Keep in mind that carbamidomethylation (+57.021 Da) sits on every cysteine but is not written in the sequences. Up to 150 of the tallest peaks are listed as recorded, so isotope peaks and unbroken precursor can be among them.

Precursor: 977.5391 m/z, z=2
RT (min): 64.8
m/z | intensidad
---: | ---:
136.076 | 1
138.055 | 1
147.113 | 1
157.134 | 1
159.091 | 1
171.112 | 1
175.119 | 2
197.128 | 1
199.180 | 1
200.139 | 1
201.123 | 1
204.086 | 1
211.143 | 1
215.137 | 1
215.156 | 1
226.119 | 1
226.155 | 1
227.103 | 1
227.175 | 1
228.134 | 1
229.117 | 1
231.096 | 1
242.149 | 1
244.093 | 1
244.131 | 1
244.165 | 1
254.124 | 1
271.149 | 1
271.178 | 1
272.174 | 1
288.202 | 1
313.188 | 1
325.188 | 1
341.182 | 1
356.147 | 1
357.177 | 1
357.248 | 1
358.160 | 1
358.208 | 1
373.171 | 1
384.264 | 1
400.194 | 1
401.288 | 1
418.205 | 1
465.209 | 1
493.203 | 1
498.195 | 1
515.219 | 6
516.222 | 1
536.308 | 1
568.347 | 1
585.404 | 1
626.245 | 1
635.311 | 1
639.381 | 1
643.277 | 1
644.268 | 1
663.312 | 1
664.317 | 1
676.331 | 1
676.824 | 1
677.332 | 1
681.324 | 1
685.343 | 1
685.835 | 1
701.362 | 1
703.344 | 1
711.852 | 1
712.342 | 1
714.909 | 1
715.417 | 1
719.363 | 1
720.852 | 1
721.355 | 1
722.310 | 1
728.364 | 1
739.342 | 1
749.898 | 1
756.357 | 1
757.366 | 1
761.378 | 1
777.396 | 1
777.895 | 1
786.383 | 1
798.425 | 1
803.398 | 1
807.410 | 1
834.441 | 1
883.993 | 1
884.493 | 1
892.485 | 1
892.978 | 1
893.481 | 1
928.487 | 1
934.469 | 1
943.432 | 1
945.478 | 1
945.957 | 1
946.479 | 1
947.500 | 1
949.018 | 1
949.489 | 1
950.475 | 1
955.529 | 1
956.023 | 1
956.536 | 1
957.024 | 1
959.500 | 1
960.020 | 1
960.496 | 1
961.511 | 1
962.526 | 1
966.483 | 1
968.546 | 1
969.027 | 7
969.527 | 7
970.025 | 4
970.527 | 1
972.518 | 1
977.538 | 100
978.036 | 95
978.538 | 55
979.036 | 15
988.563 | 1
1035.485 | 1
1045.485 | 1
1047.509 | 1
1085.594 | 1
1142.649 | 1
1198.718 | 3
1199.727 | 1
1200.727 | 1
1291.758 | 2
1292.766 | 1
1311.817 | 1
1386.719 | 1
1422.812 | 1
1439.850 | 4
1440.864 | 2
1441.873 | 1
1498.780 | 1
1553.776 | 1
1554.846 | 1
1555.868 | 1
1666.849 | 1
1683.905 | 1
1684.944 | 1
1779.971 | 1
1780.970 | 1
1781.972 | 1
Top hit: NREDQLPISTNTALIIR (confidence 99%)
Modifications: none
Elemental formula: C83H144N26O28
Monoisotopic mass: 1953.0643 Da
Precursor error: -0.4 ppm
Matched intensity: 92%
Bond coverage: 11 of 16
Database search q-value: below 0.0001
Explained peaks: 977.538 -> parent++, 978.036 -> parent++ iso1, 978.538 -> parent++ iso2, 979.036 -> parent++ iso3, 969.027 -> parent-NH3++, 969.527 -> parent-NH3++ iso1, 515.219 -> b4, 970.025 -> parent-NH3++ iso2, 1439.850 -> y13, 1198.718 -> y11, 175.119 -> y1, 1440.864 -> y13 iso1, 968.546 -> parent-H2O++, 516.222 -> b4 iso1, 1199.727 -> y11 iso1, 756.357 -> b6, 970.527 -> parent-NH3++ iso3, 1441.873 -> y13 iso2, 1780.970 -> b16 iso1, 1779.971 -> b16, 739.342 -> b6-NH3, 988.563 -> y9, 966.483 -> b8, 1200.727 -> y11 iso2, 712.342 -> b13-NH3++, 777.396 -> b14++, 643.277 -> b5, 1554.846 -> y14, 242.149 -> int QL, 1422.812 -> y13-NH3, 400.194 -> b3, 498.195 -> b4-NH3, 1683.905 -> y15, 720.852 -> b13++, 676.331 -> b12-H2O++, 626.245 -> b5-NH3, 757.366 -> b6 iso1, 201.123 -> int IS, 949.489 -> b8-NH3, 1311.817 -> y12, 227.175 -> int LI, 685.343 -> b12++, 721.355 -> b13++ iso1, 271.149 -> b2, 1553.776 -> b14, 1666.849 -> b15, 1781.972 -> b16 iso2, 711.852 -> b13-H2O++, 777.895 -> b14++ iso1, 254.124 -> b2-NH3, 728.364 -> a6, 676.824 -> b12-NH3++, 271.178 -> y2-NH3, 401.288 -> y3, 384.264 -> y3-NH3, 244.093 -> int DQ, 199.180 -> int LI-CO, 288.202 -> y2, 357.177 -> int DQL, 585.404 -> y5, 211.143 -> int LP

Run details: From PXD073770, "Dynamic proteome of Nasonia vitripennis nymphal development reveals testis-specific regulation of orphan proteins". Sample origin: Nasonia vitripennis. The protease used was trypsin. The instrument used was Q Exactive HF.